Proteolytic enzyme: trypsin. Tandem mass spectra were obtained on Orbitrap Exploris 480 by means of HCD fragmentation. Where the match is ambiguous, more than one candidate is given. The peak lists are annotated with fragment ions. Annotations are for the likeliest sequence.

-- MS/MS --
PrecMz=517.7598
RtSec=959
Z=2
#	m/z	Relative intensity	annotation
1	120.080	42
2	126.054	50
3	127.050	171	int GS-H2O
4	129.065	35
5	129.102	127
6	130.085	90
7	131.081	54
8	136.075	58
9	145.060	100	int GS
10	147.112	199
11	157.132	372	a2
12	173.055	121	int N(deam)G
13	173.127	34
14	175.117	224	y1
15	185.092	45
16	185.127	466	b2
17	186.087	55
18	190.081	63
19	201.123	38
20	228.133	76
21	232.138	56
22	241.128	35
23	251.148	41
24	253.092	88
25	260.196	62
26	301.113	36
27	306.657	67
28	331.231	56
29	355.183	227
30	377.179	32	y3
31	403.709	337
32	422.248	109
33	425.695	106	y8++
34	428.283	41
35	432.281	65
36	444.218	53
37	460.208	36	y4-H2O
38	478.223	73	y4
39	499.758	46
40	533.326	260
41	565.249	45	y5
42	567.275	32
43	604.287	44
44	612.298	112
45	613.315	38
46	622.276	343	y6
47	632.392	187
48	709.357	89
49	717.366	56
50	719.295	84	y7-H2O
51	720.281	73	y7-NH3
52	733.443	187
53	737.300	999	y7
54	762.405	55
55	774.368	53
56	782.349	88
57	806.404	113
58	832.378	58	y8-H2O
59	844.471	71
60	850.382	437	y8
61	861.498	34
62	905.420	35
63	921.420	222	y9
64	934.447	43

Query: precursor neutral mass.
Take the m/z, subtract 1.00728, multiply what remains by 2, and you get 1033.505 Da.

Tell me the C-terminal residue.
Arginine, symbol R.

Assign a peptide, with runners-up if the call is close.
IAIN(deam)GSTSDR
Posterior probability: 0.99

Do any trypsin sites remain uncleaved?
Missed sites: 0.